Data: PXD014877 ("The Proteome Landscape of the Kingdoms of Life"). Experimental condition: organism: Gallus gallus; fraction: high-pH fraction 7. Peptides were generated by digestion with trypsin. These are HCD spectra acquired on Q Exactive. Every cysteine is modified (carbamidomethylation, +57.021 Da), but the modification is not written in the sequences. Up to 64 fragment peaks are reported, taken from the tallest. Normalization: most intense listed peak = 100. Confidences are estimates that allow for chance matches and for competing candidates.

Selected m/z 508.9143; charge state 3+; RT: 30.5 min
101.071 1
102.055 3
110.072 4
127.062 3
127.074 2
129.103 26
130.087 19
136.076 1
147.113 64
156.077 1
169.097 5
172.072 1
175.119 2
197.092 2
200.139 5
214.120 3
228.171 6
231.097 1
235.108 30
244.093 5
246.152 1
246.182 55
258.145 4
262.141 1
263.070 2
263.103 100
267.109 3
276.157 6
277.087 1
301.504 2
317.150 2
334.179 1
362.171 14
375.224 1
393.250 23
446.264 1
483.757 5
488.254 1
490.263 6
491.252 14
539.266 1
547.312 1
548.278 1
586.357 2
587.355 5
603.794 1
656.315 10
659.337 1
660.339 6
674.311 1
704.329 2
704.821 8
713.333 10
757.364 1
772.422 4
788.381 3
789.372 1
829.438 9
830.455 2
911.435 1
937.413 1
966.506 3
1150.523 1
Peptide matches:
#1 VNSEEHGPQTAVEK, very strong, 99%
Modified residues: none; Calculated monoisotopic mass: 1523.7216 Da; Share of listed intensity explained: 38%; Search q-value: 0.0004; Precursor neutral mass: 1523.721 Da
Assignments: 147.113 -> y1 +K, 276.157 -> y2 +E, 375.224 -> y3 +V, 446.264 -> y4 +A, 547.312 -> y5 +T, 772.422 -> y7 +PQ, 829.438 -> y8 +G, 966.506 -> y9 +H, 483.757 -> y9++, 548.278 -> y10++ +E, 656.315 -> y12++ +SE, 713.333 -> y13++ +N, 214.120 -> b2 +VN, 1150.523 -> b11, 129.103 -> y1-H2O, 130.087 -> y1-NH3, 258.145 -> y2-H2O, 539.266 -> y10-H2O++, 603.794 -> y11-H2O++, 704.329 -> y13-H2O++, 704.821 -> y13-NH3++, 197.092 -> b2-NH3, 101.071 -> immonium Q, 102.055 -> immonium E, 110.072 -> immonium H